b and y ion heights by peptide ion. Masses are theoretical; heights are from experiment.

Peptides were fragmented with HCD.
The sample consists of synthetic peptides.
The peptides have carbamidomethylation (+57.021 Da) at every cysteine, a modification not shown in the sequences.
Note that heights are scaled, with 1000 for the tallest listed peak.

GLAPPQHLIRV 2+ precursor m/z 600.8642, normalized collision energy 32
x=118.086 I=19 label=y1
x=171.113 I=223 label=b2
x=242.150 I=73 label=b3
x=274.187 I=24 label=y2
x=319.211 I=9 label=y5++
x=339.203 I=11 label=b4
x=383.240 I=15 label=y6++
x=387.271 I=27 label=y3
x=431.767 I=221 label=y7++
x=480.293 I=1000 label=y8++
x=500.355 I=43 label=y4
x=515.811 I=65 label=y9++
x=637.414 I=89 label=y5
x=765.473 I=55 label=y6
x=862.526 I=415 label=y7
x=959.578 I=397 label=y8
x=1030.616 I=65 label=y9

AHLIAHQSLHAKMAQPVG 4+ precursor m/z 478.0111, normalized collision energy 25
x=209.103 I=334 label=b2
x=272.160 I=223 label=y3
x=322.187 I=215 label=b3
x=370.205 I=56 label=b10+++
x=380.206 I=32 label=y11+++
x=386.217 I=105 label=b7++
x=429.733 I=35 label=b8++
x=486.275 I=50 label=b9++
x=503.942 I=69 label=b14+++
x=546.628 I=1000 label=b15+++
x=554.804 I=67 label=b10++
x=569.805 I=85 label=y11++
x=578.979 I=77 label=b16+++
x=590.323 I=72 label=b11++
x=602.297 I=69 label=y6
x=643.367 I=46 label=b6
x=719.890 I=32 label=b13++
x=755.409 I=30 label=b14++
x=819.438 I=38 label=b15++

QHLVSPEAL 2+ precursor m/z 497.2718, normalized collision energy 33
x=132.102 I=1000 label=y1
x=203.139 I=763 label=y2
x=266.125 I=444 label=b2
x=283.158 I=34 label=b5++
x=331.685 I=140 label=b6++
x=332.182 I=25 label=y3
x=379.209 I=617 label=b3
x=396.206 I=71 label=b7++
x=429.234 I=108 label=y4
x=478.277 I=325 label=b4
x=516.266 I=32 label=y5
x=565.309 I=731 label=b5
x=662.362 I=27 label=b6
x=791.405 I=459 label=b7
x=862.442 I=193 label=b8

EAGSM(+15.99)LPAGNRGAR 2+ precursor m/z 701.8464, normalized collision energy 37
x=175.119 I=692 label=y1
x=201.087 I=200 label=b2
x=246.156 I=86 label=y2
x=303.178 I=310 label=y3
x=345.140 I=221 label=b4
x=399.720 I=852 label=y8++
x=456.262 I=343 label=y9++
x=637.325 I=204 label=y13++
x=798.433 I=1000 label=y8
x=911.517 I=152 label=y9

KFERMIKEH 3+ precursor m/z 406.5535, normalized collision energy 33
x=156.077 I=1000 label=y1
x=285.119 I=91 label=y2
x=407.224 I=32 label=y6++
x=413.214 I=39 label=y3
x=471.745 I=65 label=y7++
x=545.279 I=483 label=y8++
x=805.439 I=243 label=b6

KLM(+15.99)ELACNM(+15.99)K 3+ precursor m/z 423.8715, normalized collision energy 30
x=147.113 I=77 label=y1
x=195.114 I=27 label=b3++
x=242.186 I=23 label=b2
x=259.636 I=74 label=b4++
x=284.615 I=113 label=y4++
x=294.148 I=139 label=y2
x=320.133 I=54 label=y5++
x=389.222 I=140 label=b3
x=408.191 I=250 label=y3
x=518.264 I=1000 label=b4
x=568.222 I=639 label=y4
x=631.348 I=354 label=b5
x=639.259 I=477 label=y5
x=702.385 I=87 label=b6

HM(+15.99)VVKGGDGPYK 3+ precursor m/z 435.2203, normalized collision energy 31
x=147.113 I=794 label=y1
x=285.102 I=337 label=b2
x=310.176 I=97 label=y2
x=334.681 I=25 label=b6++
x=363.192 I=47 label=b7++
x=384.170 I=396 label=b3
x=407.229 I=144 label=y3
x=411.211 I=295 label=y8++
x=420.705 I=137 label=b8++
x=449.216 I=147 label=b9++
x=460.745 I=75 label=y9++
x=464.250 I=546 label=y4
x=483.238 I=469 label=b4
x=497.742 I=59 label=b10++
x=510.280 I=92 label=y10++
x=579.274 I=204 label=b11++
x=579.277 I=204 label=y5
x=583.797 I=129 label=y11++
x=611.333 I=49 label=b5
x=636.299 I=149 label=y6
x=693.320 I=1000 label=y7
x=725.376 I=40 label=b7
x=821.415 I=215 label=y8
x=897.425 I=39 label=b9
x=920.484 I=64 label=y9

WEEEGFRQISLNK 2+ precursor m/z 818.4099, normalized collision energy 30
x=147.113 I=443 label=y1
x=261.156 I=1000 label=y2
x=316.129 I=451 label=b2
x=374.240 I=151 label=y3
x=445.172 I=94 label=b3
x=461.272 I=595 label=y4
x=588.278 I=115 label=b9++
x=660.849 I=433 label=y11++
x=725.370 I=124 label=y12++
x=745.357 I=95 label=b12++
x=1005.584 I=141 label=y8
x=1062.605 I=141 label=y9
x=1175.548 I=628 label=b9
x=1191.648 I=94 label=y10
x=1262.580 I=275 label=b10
x=1320.691 I=312 label=y11
x=1375.664 I=450 label=b11
x=1489.707 I=106 label=b12

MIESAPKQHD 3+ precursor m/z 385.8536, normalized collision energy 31
x=134.045 I=51 label=y1
x=245.132 I=46 label=b2
x=271.104 I=436 label=y2
x=312.659 I=744 label=y5++
x=348.177 I=129 label=y6++
x=391.693 I=178 label=y7++
x=399.162 I=182 label=y3
x=456.215 I=149 label=y8++
x=461.206 I=14 label=b4
x=512.757 I=106 label=y9++
x=527.257 I=211 label=y4
x=624.310 I=1000 label=y5
x=695.347 I=144 label=y6
x=782.379 I=328 label=y7
x=911.422 I=116 label=y8

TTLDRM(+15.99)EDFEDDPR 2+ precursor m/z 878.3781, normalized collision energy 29
x=175.119 I=33 label=y1
x=272.172 I=1000 label=y2
x=387.199 I=20 label=y3
x=587.315 I=5 label=b5
x=631.268 I=6 label=y5
x=663.275 I=5 label=y10++
x=778.337 I=28 label=y6
x=978.420 I=32 label=b8
x=1369.558 I=20 label=b11
x=1440.570 I=6 label=y11
x=1484.585 I=215 label=b12

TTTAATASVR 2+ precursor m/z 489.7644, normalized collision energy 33
x=175.119 I=156 label=y1
x=203.103 I=236 label=b2
x=361.219 I=111 label=y3
x=432.257 I=240 label=y4
x=533.304 I=569 label=y5
x=604.341 I=724 label=y6
x=675.378 I=592 label=y7
x=776.426 I=1000 label=y8

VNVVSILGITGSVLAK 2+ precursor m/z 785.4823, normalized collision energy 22
x=147.113 I=57 label=y1
x=214.119 I=163 label=b2
x=218.150 I=83 label=y2
x=313.187 I=317 label=b3
x=331.234 I=70 label=y3
x=412.255 I=184 label=b4
x=430.302 I=37 label=y4
x=499.287 I=66 label=b5
x=517.334 I=58 label=y5
x=574.356 I=255 label=y6
x=612.372 I=186 label=b6
x=629.392 I=9 label=y13++
x=675.404 I=284 label=y7
x=678.927 I=26 label=y14++
x=725.456 I=245 label=b7
x=735.948 I=5 label=y15++
x=782.477 I=75 label=b8
x=788.488 I=174 label=y8
x=845.509 I=1000 label=y9
x=895.561 I=102 label=b9
x=958.593 I=461 label=y10
x=996.609 I=77 label=b10
x=1053.630 I=12 label=b11
x=1071.677 I=103 label=y11
x=1140.662 I=17 label=b12
x=1158.709 I=363 label=y12
x=1239.731 I=6 label=b13
x=1257.778 I=147 label=y13
x=1352.815 I=26 label=b14
x=1356.846 I=35 label=y14
x=1423.852 I=20 label=b15